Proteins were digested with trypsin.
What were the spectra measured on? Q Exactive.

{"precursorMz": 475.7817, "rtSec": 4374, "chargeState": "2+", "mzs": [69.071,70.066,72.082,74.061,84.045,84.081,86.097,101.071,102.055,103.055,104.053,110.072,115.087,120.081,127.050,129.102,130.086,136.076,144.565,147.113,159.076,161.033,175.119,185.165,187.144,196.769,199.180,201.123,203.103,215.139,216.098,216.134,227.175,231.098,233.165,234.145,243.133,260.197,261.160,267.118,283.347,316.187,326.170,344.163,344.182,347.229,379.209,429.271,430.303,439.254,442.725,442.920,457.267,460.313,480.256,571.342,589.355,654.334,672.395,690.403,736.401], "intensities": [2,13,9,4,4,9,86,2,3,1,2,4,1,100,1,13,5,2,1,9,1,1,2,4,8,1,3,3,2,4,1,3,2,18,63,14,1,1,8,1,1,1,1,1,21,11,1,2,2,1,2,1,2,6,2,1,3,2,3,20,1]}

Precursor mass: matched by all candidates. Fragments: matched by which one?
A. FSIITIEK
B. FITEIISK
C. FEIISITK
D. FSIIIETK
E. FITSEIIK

It's B: FITEIISK.

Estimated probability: 99%
Peak labels: immonium F 120.081 | immonium L/I 86.097 | a2 233.165 | int(ITE) 344.182 | y6 690.403 | int(TE) 231.098 | y2 234.145 | y1-18 129.102 | y3 347.229 | y1 147.113 | immonium K-17 84.081 | b2 261.160 | int(IT-28) 187.144 | y4 460.313 | y1-17 130.086 | immonium T 74.061 | immonium E-18 84.045 | int(IT) 215.139 | y6-18 672.395 | int(II-28) 199.180 | y5 589.355 | y2-18 216.134 | int(IS) 201.123 | immonium E 102.055 | int(ITEI) 457.267 | int(TE-28) 203.103 | int(II) 227.175 | y5-18 571.342 | int(EI) 243.133 | int(ITE-18) 326.170